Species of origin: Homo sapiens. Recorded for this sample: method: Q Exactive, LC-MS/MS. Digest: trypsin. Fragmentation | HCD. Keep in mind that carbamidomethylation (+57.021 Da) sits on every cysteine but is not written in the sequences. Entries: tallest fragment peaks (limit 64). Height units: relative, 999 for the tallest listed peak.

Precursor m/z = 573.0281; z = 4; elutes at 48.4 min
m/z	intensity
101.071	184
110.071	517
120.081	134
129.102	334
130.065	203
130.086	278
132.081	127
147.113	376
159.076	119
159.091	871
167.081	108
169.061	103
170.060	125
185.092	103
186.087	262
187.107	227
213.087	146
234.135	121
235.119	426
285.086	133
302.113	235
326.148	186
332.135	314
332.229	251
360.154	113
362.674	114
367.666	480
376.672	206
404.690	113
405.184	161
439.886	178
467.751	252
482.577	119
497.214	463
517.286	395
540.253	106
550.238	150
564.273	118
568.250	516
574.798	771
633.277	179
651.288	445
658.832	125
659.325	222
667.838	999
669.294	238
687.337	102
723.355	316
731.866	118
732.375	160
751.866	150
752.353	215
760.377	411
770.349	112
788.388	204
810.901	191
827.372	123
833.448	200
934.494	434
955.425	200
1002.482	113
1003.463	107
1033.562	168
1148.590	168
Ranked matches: {"HPDFATTGQWDVTTERDGKK": 0.99}
Molecular formula: C99H149N29O34
Monoisotopic mass: 2288.0822 Da
Intensity explained: 79%
Cleavages seen: 13 of 19
From protein: Flavin-containing monooxygenase 3 (FMO3, P31513)
Location: 116-135
Species: Homo sapiens
Order not shown by the fragments: H1-P2, D3-F4, T14-D17, G18-K19
Assigned peaks: 101.071 imm. Q; 110.071 imm. H; 120.081 imm. F; 129.102 y(1)-18; 130.086 y(1)-17; 147.113 y(1); 159.076 internal-TG; 159.091 imm. W; 185.092 internal-PD-28; 186.087 internal-GQ; 213.087 internal-PD; 235.119 b(2); 302.113 internal-WD; 326.148 b(6)-18^2; 332.135 b(3)-18; 332.229 y(3); 360.154 internal-PDF; 376.672 b(7)-18^2; 405.184 b(8)-18^2; 467.751 y(8)^2; 497.214 b(4); 517.286 y(9)^2; 540.253 a(5); 550.238 b(5)-18; 568.250 b(5); 574.798 y(10)^2; 651.288 b(6)-18; 658.832 y(11)-18^2; 659.325 y(11)-17^2; 667.838 y(11)^2; 669.294 b(6); 723.355 y(12)-17^2; 731.866 y(12)^2; 751.866 y(13)-17^2; 760.377 y(13)^2; 770.349 b(7); 810.901 y(14)^2; 827.372 b(8); 833.448 y(7); 934.494 y(8); 955.425 b(9); 1033.562 y(9); 1148.590 y(10)